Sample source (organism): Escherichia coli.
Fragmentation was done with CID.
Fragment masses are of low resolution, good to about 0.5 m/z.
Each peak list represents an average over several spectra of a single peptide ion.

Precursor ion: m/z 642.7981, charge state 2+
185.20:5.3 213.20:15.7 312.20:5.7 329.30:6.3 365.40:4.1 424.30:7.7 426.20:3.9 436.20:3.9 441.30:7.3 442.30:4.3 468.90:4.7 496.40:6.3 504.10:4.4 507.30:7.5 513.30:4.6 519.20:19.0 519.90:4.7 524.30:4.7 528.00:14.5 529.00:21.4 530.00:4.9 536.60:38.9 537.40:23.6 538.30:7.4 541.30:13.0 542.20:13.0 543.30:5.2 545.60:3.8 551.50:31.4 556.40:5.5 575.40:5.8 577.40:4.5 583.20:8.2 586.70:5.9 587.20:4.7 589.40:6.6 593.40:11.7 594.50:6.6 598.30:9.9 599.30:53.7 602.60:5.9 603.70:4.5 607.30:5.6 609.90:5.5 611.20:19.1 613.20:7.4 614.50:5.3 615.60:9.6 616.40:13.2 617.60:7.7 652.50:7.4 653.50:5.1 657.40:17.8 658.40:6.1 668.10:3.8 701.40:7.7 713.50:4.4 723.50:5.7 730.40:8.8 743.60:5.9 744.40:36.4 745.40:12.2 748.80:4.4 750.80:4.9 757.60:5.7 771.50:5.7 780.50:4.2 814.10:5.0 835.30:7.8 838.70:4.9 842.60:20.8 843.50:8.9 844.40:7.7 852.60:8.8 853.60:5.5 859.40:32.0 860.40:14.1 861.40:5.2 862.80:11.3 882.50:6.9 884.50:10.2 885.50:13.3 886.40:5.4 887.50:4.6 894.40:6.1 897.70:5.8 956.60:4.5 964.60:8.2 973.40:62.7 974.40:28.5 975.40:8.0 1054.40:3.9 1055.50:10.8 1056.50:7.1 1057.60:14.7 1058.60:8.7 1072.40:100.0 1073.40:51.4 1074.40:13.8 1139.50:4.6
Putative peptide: VIVNDSDTCYR (99%)
Modified residues: none
Molecular formula: C53H85N15O20S
Matched intensity: 43%
Source protein: Bifunctional (p)ppGpp synthase/hydrolase SpoT (spoT, P0AG24)
Peaks accounted for: 441.30 is y(3), 657.40 is y(5), 744.40 is y(6), 859.40 is y(7), 973.40 is y(8), 1072.40 is y(9), 536.60 is y(9)^2, 593.40 is y(10)^2, 213.20 is b(2), 312.20 is b(3), 426.20 is b(4), 541.30 is b(5), 1054.40 is y(9)-H2O, 1055.50 is y(9)-NH3, 611.20 is b(6)-NH3, 185.20 is a(2), 658.40 is y(5) iso1, 745.40 is y(6) iso1, 860.40 is y(7) iso1, 974.40 is y(8) iso1, 1056.50 is y(9)-NH3 iso1, 1073.40 is y(9) iso1